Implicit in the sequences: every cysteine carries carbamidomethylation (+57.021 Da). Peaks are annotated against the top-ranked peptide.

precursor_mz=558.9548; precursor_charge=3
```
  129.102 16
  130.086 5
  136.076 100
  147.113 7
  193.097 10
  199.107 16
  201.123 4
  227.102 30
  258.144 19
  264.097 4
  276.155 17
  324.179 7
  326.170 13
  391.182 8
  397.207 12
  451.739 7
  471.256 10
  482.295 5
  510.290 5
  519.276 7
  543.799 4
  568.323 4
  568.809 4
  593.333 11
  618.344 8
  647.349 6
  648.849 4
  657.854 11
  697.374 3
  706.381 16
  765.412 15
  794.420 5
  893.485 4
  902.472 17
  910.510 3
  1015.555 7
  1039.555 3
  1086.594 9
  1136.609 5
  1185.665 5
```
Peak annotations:
m/z 129.102: y1-H2O
m/z 130.086: y1-NH3
m/z 136.076: imm(Y)
m/z 147.113: y1
m/z 199.107: int(PE-CO)
m/z 227.102: int(PE)
m/z 258.144: y2-H2O
m/z 264.097: b2
m/z 276.155: y2
m/z 326.170: int(PEV)
m/z 391.182: y3
m/z 397.207: int(PEVA)
m/z 451.739: y7 2+
m/z 471.256: y12 3+
m/z 510.290: int(PEVAL)
m/z 519.276: y4
m/z 543.799: y9 2+
m/z 593.333: y10 2+
m/z 618.344: y5
m/z 647.349: int(PEVALH)
m/z 648.849: y11-H2O 2+
m/z 657.854: y11 2+
m/z 697.374: y12-H2O 2+
m/z 706.381: y12 2+
m/z 765.412: y6
m/z 902.472: y7
m/z 1015.555: y8
m/z 1086.594: y9
m/z 1185.665: y10
Peptide matches:
1. (+43.01)-GYPEVALHFVKDEK (99%)
Modifications: carbamylation on the N-terminus | Monoisotopic mass: 1673.8413 Da | Backbone bonds with an ion: 12 of 13 | Order taken from the database: G1-Y2

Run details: Material from Homo sapiens was analysed. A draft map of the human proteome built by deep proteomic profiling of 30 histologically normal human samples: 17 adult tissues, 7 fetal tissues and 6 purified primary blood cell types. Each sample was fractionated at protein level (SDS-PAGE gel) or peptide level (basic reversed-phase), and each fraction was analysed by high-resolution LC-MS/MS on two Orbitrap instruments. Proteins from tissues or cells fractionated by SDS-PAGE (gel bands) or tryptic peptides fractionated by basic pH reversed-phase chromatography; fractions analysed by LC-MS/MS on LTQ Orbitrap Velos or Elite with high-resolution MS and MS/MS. Recorded for this sample: clinical group: histologically normal; time: fetal; material: testis; extract: basic reversed-phase peptide fractionation; method: basic reversed-phase fractionation, LTQ Orbitrap Elite; fraction: 06. Enzymatic digestion was performed using trypsin. The peptide ions were fragmented by HCD.